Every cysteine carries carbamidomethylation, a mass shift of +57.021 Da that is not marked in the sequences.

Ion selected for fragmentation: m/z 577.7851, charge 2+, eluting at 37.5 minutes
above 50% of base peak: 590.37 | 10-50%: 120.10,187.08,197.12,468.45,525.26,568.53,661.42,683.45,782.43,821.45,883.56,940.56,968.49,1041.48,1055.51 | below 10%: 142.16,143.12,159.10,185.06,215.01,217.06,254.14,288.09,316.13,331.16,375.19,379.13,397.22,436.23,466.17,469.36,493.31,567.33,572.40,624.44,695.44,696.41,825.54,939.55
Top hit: VSFCAPGPPGR(+10)
Assignment confidence: 0.99
PTMs: a heavy SILAC label on R11
Molecular formula: C44[13C]6H77N11[15N]4O14S
Error: -1.8 ppm
Share of listed intensity explained: 52%
Bonds covered: 8 of 10
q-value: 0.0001
Source protein: Ribonucleoprotein PTB-binding 1 (RAVER1, Q8IY67)
Observed mass: 1153.556 Da
Stretches of unproven order: P8-G10
Peaks accounted for:
  185.06 y(1) +R(+10)
  436.23 y(4) +PPG
  493.31 y(5) +G
  590.37 y(6) +P
  661.42 y(7) +A
  331.16 y(7)^2
  821.45 y(8) +C
  968.49 y(9) +F
  1055.51 y(10) +S
  187.08 b(2) +VS
  572.40 y(6)-H2O
  316.13 b(3)-H2O
  159.10 a(2)
  466.17 a(4)
  120.10 F immonium

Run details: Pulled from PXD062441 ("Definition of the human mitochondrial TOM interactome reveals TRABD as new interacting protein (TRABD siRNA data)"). The sample was obtained from Homo sapiens. The sample: strain: HEK293 Flp-In T-REx; material: whole cell lysate; medium: SILAC DMEM high glucose with 10% dialyzed FBS; time: 72 h after siRNA transfection; silac mix: TRABD siRNA versus non-targeting siRNA. Enzyme: trypsin. The fragmentation method was HCD, and the measurements were made on Orbitrap Ascend. Low-resolution MS/MS; allow 0.5 m/z on fragment masses.